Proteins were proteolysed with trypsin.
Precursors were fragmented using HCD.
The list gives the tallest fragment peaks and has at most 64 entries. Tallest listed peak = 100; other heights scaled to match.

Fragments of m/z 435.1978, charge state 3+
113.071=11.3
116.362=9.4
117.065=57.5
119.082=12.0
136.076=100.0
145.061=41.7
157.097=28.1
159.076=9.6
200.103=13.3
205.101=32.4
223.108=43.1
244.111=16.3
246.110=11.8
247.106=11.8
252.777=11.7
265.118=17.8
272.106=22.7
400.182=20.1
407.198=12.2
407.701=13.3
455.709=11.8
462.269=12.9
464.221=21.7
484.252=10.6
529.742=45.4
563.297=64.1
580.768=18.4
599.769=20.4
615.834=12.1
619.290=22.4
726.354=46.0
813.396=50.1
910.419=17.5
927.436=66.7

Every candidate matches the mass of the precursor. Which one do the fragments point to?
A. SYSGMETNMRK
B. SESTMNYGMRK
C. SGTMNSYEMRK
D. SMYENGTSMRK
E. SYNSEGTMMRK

C = SGTMNSYEMRK. Matched b and y ions per candidate: 0 for A, 0 for B, 9 for C, 0 for D and 0 for E.

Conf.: very strong
Assigned peaks: 563.297 = y4 | 726.354 = y5 | 813.396 = y6 | 407.198 = y6(2+) | 927.436 = y7 | 464.221 = y7(2+) | 529.742 = y8(2+) | 145.061 = b2 | 246.110 = b3 | 910.419 = y7-NH3 | 455.709 = y7-NH3(2+) | 599.769 = y10-H2O(2+) | 117.065 = a2 | 159.076 = internal GT | 136.076 = Y immonium